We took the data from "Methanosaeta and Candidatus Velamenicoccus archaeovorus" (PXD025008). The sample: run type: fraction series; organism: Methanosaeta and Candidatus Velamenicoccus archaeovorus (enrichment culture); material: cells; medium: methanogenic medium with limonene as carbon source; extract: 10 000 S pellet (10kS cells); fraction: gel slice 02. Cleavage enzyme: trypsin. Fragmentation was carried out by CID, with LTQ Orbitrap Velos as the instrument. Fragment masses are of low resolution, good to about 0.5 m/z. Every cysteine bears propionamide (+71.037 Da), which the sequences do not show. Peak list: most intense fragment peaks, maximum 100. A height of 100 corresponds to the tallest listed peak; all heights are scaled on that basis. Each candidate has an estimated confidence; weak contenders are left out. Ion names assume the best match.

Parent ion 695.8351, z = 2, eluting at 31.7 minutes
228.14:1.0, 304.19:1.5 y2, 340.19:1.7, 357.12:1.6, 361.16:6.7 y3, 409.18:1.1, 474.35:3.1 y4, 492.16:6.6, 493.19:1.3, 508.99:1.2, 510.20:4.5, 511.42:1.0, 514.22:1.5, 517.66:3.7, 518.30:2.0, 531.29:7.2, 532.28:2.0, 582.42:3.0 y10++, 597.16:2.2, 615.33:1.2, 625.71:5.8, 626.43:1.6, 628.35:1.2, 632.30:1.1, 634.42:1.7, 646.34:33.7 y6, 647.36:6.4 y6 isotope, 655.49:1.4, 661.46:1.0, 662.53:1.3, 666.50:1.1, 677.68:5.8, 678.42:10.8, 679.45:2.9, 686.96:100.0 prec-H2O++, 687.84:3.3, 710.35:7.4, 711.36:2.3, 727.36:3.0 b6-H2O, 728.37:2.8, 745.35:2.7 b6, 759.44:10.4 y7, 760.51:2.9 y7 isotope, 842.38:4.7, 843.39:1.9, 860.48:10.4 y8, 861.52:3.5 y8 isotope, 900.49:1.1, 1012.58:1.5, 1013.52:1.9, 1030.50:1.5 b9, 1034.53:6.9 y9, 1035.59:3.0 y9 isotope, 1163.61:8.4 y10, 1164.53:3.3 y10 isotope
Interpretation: QVECTIN[Deamidated]GIGER - 90%
PTMs: deamidation on N7
Theoretical neutral mass: 1389.6558 Da
Mass error: -0.1 ppm
Intensity explained: 67%
Bond coverage: 8 of 11
Precursor neutral mass: 1389.656 Da
Order not shown by the fragments: Q1-V2, N7-G8, E11-R12